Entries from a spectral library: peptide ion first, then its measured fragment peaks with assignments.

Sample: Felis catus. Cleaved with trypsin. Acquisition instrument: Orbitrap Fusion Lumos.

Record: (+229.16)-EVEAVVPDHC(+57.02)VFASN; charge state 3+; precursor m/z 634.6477
110.071	23	imm. H
120.080	14	imm. F
133.060	35	y1
136.075	10	?
159.091	14	?
175.118	10	?
178.238	22	?
216.097	14	?
220.092	15	y2
230.169	100	tag ion
341.200	13	?
349.242	13	?
376.275	85	?
377.237	43	?
383.745	13	?
447.311	14	?
473.327	9	?
490.320	29	?
493.295	9	?
505.316	16	?
510.175	10	int(PDHC(+57.02))
521.290	74	?
532.364	76	?
587.322	16	b3
589.322	11	?
602.388	10	?
603.322	14	b9^2
606.379	10	?
609.241	10	int(PDHC(+57.02)V)
611.833	12	?
621.360	13	?
625.372	10	?
636.356	14	?
637.831	20	?
647.390	20	?
658.359	52	b4
669.338	25	?
683.335	31	b10^2
687.365	13	?
732.870	13	b11^2
736.388	68	?
751.381	12	?
757.426	50	b5
778.430	36	?
789.462	13	?
793.407	14	?
806.399	9	b12^2
816.445	9	?
817.448	10	?
856.493	48	b6
864.485	9	?
866.412	18	?
886.515	23	?
891.513	41	?
892.477	14	?
910.487	9	?
915.515	11	?
916.514	13	?
1014.580	9	?
1038.579	27	?
1068.573	17	b8
1109.618	60	?
1110.617	62	?
1113.624	60	?
Posterior probability: 99%

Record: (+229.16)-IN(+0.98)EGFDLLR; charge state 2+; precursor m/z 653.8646
101.070	10	?
102.055	10	imm. E
104.052	9	?
106.458	9	?
109.400	9	?
110.071	23	?
120.080	64	imm. F
132.530	10	?
136.075	40	?
136.142	8	?
175.118	64	y1
176.159	15	?
178.239	29	?
181.994	11	?
201.122	15	?
204.464	11	?
230.169	100	tag ion
305.909	11	?
315.070	12	?
315.258	17	a1
329.237	34	?
332.634	12	?
343.254	29	b1
345.285	12	?
353.681	11	?
376.275	76	?
397.222	18	?
401.286	47	y3
405.736	28	?
413.497	14	?
433.296	13	?
442.322	33	?
448.279	16	?
458.281	82	b2
487.305	14	?
489.358	25	?
492.264	25	?
499.344	38	?
515.315	24	?
544.316	15	?
559.313	13	?
585.391	18	?
608.331	18	?
608.834	24	?
613.387	40	?
673.852	18	?
674.354	32	?
677.374	14	?
710.365	17	?
717.471	13	?
720.400	14	y6
740.423	23	?
741.442	35	?
810.464	37	?
828.474	30	?
849.444	77	y7
906.436	67	b6
919.459	17	?
964.470	57	y8
1019.520	25	b7
1065.092	14	?
1127.932	13	?
1132.589	16	?
1150.594	29	?
Posterior probability: 99%

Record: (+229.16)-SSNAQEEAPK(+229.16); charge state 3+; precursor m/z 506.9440
101.071	4	imm. Q
102.055	9	imm. E
110.071	2	?
175.118	3	?
200.102	2	int(AQ)
201.086	1	int(EA)
213.087	1	?
230.170	12	tag ion
231.097	2	int(EE-28)
237.167	29	y2^2
241.081	11	int(EE-18)
248.180	2	?
258.108	4	int(QE)
259.092	7	int(EE)
259.642	2	?
272.650	7	?
272.686	2	y3^2
295.160	16	?
303.673	5	?
312.118	2	?
317.202	3	b1
350.676	3	?
352.113	4	?
359.189	4	?
370.124	1	?
376.275	27	y1
404.233	6	b2
415.197	3	?
423.710	7	?
466.297	2	?
472.326	3	?
473.328	100	y2
473.771	2	?
474.772	10	?
490.281	2	a3
490.318	3	?
500.266	2	b3-18
518.276	41	b3
544.364	15	y3
561.318	8	a4
571.302	1	b4-18
572.286	2	b4-17
584.798	1	?
589.313	36	b4
590.301	2	?
606.340	4	?
655.396	3	y4-18
673.407	10	y4
680.913	2	?
681.419	3	?
681.923	3	?
682.424	5	?
689.376	5	a5
700.345	2	b5-17
717.371	31	b5
784.438	3	y5-18
802.448	8	y5
818.419	3	a6
829.386	4	b6-17
846.413	16	b6
947.460	2	a7
958.429	3	b7-17
975.454	10	b7
1046.493	3	b8
Posterior probability: 99%

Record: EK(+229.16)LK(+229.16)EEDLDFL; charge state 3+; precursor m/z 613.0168
100.948	5	?
102.055	5	a1
104.355	4	?
109.460	4	?
110.071	43	?
120.081	61	imm. F
136.075	60	?
139.131	5	?
143.819	6	?
159.091	5	?
165.498	5	?
166.060	7	?
201.076	6	?
211.631	6	?
213.087	6	?
230.079	8	?
230.170	31	tag ion
235.108	7	?
235.119	28	?
239.772	6	?
246.042	6	?
248.181	48	?
257.140	10	?
279.170	7	y2
376.276	37	?
395.577	12	?
400.163	7	?
413.529	7	?
430.288	8	?
433.297	7	?
468.294	10	?
468.748	7	?
473.330	15	?
479.328	10	b4^2
487.310	11	b2
524.334	20	?
543.366	8	?
543.854	10	b5^2
547.342	9	?
549.648	16	?
581.270	9	?
588.351	9	?
592.862	12	?
595.335	24	?
608.371	12	b6^2
636.375	9	?
665.885	50	b7^2
692.918	11	?
750.433	21	?
755.328	10	?
770.939	27	b9-18^2
779.432	10	?
779.941	100	b9^2
823.967	50	?
893.007	8	?
Posterior probability: 98%

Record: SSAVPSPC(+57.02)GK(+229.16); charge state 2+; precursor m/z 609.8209
103.358	1	?
104.152	1	?
108.346	1	?
109.914	1	?
110.071	6	?
110.371	1	?
111.650	1	?
113.747	1	?
124.605	2	?
133.468	2	?
143.117	4	?
150.055	1	?
151.644	2	?
157.060	6	b2-18
157.096	6	int(PS-28)
160.686	2	?
167.525	2	?
168.232	2	?
169.133	2	?
172.126	2	?
175.070	2	b2
175.118	2	?
181.096	2	?
183.075	4	?
185.091	4	int(PS)
207.254	2	?
222.512	2	?
228.085	3	?
228.097	48	b3-18
230.169	12	tag ion
239.113	3	?
246.107	25	b3
247.785	2	?
248.180	6	?
253.557	2	?
258.090	3	int(PC(+57.02))
297.167	6	?
311.173	2	?
317.180	6	a4
345.175	5	b4
345.693	71	?
376.274	10	y1
389.208	8	y5^2
433.295	14	y2
437.734	9	y6^2
528.326	5	?
576.820	2	?
577.820	14	?
593.325	11	y3
601.355	3	?
686.437	3	?
690.378	46	y4
777.410	12	y5
787.393	4	?
804.425	3	?
856.450	4	y6-18
874.462	100	y6
1060.595	3	?
1061.593	7	?
1064.607	3	?
Posterior probability: 99%

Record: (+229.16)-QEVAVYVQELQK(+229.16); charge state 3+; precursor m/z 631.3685
101.071	4	imm. Q
102.055	4	imm. E
109.999	3	?
110.071	19	?
110.155	3	?
110.483	3	?
116.621	3	?
120.081	17	?
136.076	46	imm. Y
175.119	12	?
178.238	14	?
187.144	5	?
215.138	5	int(EL-28)
227.103	5	?
228.134	8	int(VQ)
230.170	48	tag ion
235.145	5	int(VY-28)
241.081	7	?
243.133	6	int(EL)
248.180	10	?
263.140	6	int(VY)
281.211	6	?
323.386	5	?
358.228	7	b1
360.920	5	?
376.276	70	y1
378.726	6	?
417.068	5	?
428.759	10	y5-18^2
443.248	5	?
460.257	8	?
473.329	11	?
474.722	8	?
487.272	9	b2
487.308	12	y2-17
489.361	7	?
491.304	7	?
504.335	44	y2
510.242	10	?
517.271	6	?
586.342	20	b3
617.419	27	y3
627.356	6	?
657.377	59	b4
693.347	7	?
704.324	5	?
728.448	12	y4-18
746.461	25	y4
756.446	100	b5
772.423	6	?
857.490	10	y5-17
874.521	10	y5
888.381	6	?
919.508	51	b6
1018.575	12	b7
1102.563	6	?
1123.891	6	?
Posterior probability: 99%